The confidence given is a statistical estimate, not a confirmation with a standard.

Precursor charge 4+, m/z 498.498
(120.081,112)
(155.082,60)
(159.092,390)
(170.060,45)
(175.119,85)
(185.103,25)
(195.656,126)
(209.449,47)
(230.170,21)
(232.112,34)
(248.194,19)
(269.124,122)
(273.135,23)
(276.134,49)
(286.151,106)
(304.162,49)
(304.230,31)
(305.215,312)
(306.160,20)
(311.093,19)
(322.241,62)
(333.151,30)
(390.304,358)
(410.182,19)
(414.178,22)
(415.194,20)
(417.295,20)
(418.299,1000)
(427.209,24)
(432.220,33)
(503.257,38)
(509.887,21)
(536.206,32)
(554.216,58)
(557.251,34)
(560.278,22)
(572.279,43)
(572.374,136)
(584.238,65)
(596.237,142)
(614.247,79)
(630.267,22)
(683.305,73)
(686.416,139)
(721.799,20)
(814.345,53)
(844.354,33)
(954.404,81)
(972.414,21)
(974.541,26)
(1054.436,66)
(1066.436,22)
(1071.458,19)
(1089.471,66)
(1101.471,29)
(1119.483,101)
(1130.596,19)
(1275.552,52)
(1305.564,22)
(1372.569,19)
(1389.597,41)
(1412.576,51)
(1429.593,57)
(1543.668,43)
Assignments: none made
Sequence: no reliable match
Measured neutral mass: 1989.963 Da

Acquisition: This sample is of Python bivittatus origin. Proteolysis was carried out with trypsin. The mass spectrometer was Q Exactive HF-X. Fragments with a clear isotope pattern were recalculated as singly charged ions.